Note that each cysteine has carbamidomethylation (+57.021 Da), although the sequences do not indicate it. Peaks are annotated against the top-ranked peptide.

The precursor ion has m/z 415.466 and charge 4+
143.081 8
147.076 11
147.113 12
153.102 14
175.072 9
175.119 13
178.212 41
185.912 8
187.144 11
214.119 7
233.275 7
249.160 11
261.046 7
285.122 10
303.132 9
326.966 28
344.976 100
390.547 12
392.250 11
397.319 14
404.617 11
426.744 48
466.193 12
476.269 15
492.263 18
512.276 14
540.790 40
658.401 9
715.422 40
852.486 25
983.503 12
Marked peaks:
mz,ion
175.119,y1
658.401,y4
715.422,y5
852.486,y6
426.744,y6++
492.263,y7++
540.790,y8++
175.072,b2
303.132,b3
466.193,b4
285.122,b3-H2O
147.076,a2
Ranked matches: {"SSQYIPMHGK(+114.04)QIR": "99%"}
Mods: a diglycine remnant of ubiquitin on K10 | Elemental formula: C71H115N23O21S | Theoretical neutral mass: 1657.8359 Da | Explained intensity: 42% | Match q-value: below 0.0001 | From protein: E3 ubiquitin-protein ligase RFWD3 (RFWD3, Q6PCD5) | Protein's organism: Homo sapiens | Measured neutral mass: 1657.835 Da | Order not fixed by the main ion series: K10-I12

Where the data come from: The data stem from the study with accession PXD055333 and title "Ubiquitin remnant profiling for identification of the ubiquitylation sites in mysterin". The biological material was derived from Homo sapiens. Conditions of this sample: strain: HEK293T; material: cells; genotype: mysterin RING finger mutant (H4014N) overexpression; extract: K-ε-GG ubiquitin remnant peptide enrichment. Enzyme used for proteolysis: trypsin. Fragmentation: HCD; instrument: Orbitrap Fusion Lumos.